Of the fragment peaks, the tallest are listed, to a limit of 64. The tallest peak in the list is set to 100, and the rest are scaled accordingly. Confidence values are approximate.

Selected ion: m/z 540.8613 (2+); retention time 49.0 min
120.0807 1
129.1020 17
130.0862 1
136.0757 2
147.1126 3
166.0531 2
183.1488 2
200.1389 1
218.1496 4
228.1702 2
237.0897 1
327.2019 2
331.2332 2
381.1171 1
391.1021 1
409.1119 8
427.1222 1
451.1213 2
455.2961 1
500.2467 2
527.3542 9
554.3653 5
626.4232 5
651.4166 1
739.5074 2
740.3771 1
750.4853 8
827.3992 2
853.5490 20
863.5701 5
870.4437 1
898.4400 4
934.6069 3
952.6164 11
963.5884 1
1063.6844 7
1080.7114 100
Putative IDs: {"KVNIVPVIAK": "very high, 99%"}
PTMs: none; Formula: C51H93N13O12; Calculated mass: 1079.7067 Da; Mass error: +1.3 ppm; Bonds covered: 9 of 9; Protein's organism: Homo sapiens; Precursor neutral mass: 1079.708 Da
Peak labels:
- 147.1126: y1
- 218.1496: y2
- 331.2332: y3
- 527.3542: y5
- 626.4232: y6
- 739.5074: y7
- 853.5490: y8
- 952.6164: y9
- 228.1702: b2
- 455.2961: b4
- 554.3653: b5
- 651.4166: b6
- 750.4853: b7
- 863.5701: b8
- 934.6069: b9
- 129.1020: y1-H2O
- 130.0862: y1-NH3
- 200.1389: y2-H2O
- 1080.7114: p
- 327.2019: VNI internal

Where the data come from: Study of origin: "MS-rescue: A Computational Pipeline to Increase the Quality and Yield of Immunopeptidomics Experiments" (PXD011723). The sample was obtained from Homo sapiens. Digestion protocol: none (no protease). The instrument was Orbitrap Fusion Lumos.